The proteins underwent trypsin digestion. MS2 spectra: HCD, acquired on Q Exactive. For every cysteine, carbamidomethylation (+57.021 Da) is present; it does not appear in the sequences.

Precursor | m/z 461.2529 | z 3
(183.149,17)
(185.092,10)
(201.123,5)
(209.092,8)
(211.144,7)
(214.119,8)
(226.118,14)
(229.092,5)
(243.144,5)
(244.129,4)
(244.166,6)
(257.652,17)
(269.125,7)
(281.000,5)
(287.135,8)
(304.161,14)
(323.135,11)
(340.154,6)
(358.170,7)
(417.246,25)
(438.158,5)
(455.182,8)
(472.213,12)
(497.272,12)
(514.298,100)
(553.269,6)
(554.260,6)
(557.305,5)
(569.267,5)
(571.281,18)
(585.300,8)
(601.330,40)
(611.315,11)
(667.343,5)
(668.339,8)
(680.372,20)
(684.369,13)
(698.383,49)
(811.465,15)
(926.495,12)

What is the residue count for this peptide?
Residues: 12.

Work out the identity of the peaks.
- 304.161: y2+
- 417.246: y3+
- 514.298: y4+
- 257.652: y4++
- 601.330: y5+
- 698.383: y6+
- 811.465: y7+
- 926.495: y8+
- 214.119: b2+
- 571.281: b5+
- 684.369: b6+
- 287.135: y2-NH3+
- 497.272: y4-NH3+
- 680.372: y6-H2O+
- 553.269: b5-H2O+
- 554.260: b5-NH3+
- 667.343: b6-NH3+
- 183.149: int LP-CO
- 185.092: int PS
- 211.144: int LP
- 229.092: int NN
- 243.144: int NK
- 244.129: int KD
- 358.170: int NKD
- 472.213: int NNKD

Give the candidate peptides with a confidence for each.
VNNKDLPSPIER
Confidence: 99%

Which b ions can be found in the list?
b2, b5 and b6.

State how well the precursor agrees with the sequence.
Calculation gives m/z 461.2527, hence an error of +0.5 ppm.

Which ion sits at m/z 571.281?
Identity of m/z 571.281: b5+ - the first 5 residues (VNNKD), charge 1+.